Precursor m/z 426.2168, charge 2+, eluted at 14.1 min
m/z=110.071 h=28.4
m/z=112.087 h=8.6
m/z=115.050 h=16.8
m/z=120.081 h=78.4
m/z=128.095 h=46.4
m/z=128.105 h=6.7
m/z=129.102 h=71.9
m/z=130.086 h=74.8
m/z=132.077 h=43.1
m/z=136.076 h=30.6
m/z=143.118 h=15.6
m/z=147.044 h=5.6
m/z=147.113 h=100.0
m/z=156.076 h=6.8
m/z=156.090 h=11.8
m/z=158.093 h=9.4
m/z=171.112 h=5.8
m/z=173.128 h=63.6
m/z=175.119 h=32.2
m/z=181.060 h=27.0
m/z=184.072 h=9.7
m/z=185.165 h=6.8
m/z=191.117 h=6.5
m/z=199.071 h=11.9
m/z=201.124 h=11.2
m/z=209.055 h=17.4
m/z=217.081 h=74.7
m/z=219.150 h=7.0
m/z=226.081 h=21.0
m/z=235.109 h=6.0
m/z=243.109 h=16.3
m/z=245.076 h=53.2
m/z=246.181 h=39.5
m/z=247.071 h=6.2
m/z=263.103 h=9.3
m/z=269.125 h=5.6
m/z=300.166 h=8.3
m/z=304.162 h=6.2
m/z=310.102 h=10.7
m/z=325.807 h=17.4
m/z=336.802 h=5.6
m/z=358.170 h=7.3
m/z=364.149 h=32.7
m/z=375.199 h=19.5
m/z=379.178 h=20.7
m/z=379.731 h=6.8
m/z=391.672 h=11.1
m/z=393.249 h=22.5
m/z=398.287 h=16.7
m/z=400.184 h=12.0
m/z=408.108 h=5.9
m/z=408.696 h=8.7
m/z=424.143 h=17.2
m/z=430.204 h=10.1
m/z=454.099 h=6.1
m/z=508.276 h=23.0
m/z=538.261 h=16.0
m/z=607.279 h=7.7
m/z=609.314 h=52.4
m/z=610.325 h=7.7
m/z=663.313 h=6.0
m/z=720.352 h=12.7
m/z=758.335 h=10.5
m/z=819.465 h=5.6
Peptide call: NQTDFVK
Confidence in the match: 0.99
Chemical formula: C37H58N10O13 | Precursor error: +0.7 ppm | Matched intensity: 36% | Bond coverage: 5 of 6 | Measured neutral mass: 850.419 Da | Termini: one end was not made by the enzyme | Residues whose order the peaks leave open: N1-Q2
Peak identities:
m/z=110.071 h=28.4 ion=?
m/z=112.087 h=8.6 ion=?
m/z=115.050 h=16.8 ion=?
m/z=120.081 h=78.4 ion=imm. F
m/z=128.095 h=46.4 ion=?
m/z=128.105 h=6.7 ion=?
m/z=129.102 h=71.9 ion=y_1-18
m/z=130.086 h=74.8 ion=y_1-17
m/z=132.077 h=43.1 ion=?
m/z=136.076 h=30.6 ion=?
m/z=143.118 h=15.6 ion=?
m/z=147.044 h=5.6 ion=?
m/z=147.113 h=100.0 ion=y_1
m/z=156.076 h=6.8 ion=?
m/z=156.090 h=11.8 ion=?
m/z=158.093 h=9.4 ion=?
m/z=171.112 h=5.8 ion=?
m/z=173.128 h=63.6 ion=?
m/z=175.119 h=32.2 ion=?
m/z=181.060 h=27.0 ion=?
m/z=184.072 h=9.7 ion=?
m/z=185.165 h=6.8 ion=?
m/z=191.117 h=6.5 ion=?
m/z=199.071 h=11.9 ion=?
m/z=201.124 h=11.2 ion=?
m/z=209.055 h=17.4 ion=?
m/z=217.081 h=74.7 ion=?
m/z=219.150 h=7.0 ion=?
m/z=226.081 h=21.0 ion=b_2-17
m/z=235.109 h=6.0 ion=?
m/z=243.109 h=16.3 ion=b_2
m/z=245.076 h=53.2 ion=?
m/z=246.181 h=39.5 ion=y_2
m/z=247.071 h=6.2 ion=?
m/z=263.103 h=9.3 ion=?
m/z=269.125 h=5.6 ion=?
m/z=300.166 h=8.3 ion=?
m/z=304.162 h=6.2 ion=?
m/z=310.102 h=10.7 ion=?
m/z=325.807 h=17.4 ion=?
m/z=336.802 h=5.6 ion=?
m/z=358.170 h=7.3 ion=?
m/z=364.149 h=32.7 ion=int(TDF)
m/z=375.199 h=19.5 ion=?
m/z=379.178 h=20.7 ion=?
m/z=379.731 h=6.8 ion=?
m/z=391.672 h=11.1 ion=?
m/z=393.249 h=22.5 ion=y_3
m/z=398.287 h=16.7 ion=?
m/z=400.184 h=12.0 ion=?
m/z=408.108 h=5.9 ion=?
m/z=408.696 h=8.7 ion=?
m/z=424.143 h=17.2 ion=?
m/z=430.204 h=10.1 ion=?
m/z=454.099 h=6.1 ion=?
m/z=508.276 h=23.0 ion=y_4
m/z=538.261 h=16.0 ion=?
m/z=607.279 h=7.7 ion=?
m/z=609.314 h=52.4 ion=?
m/z=610.325 h=7.7 ion=?
m/z=663.313 h=6.0 ion=?
m/z=720.352 h=12.7 ion=y_6-17
m/z=758.335 h=10.5 ion=?
m/z=819.465 h=5.6 ion=?

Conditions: The peptides come from proteins digested with trypsin. Instrument and fragmentation method: Q Exactive, HCD.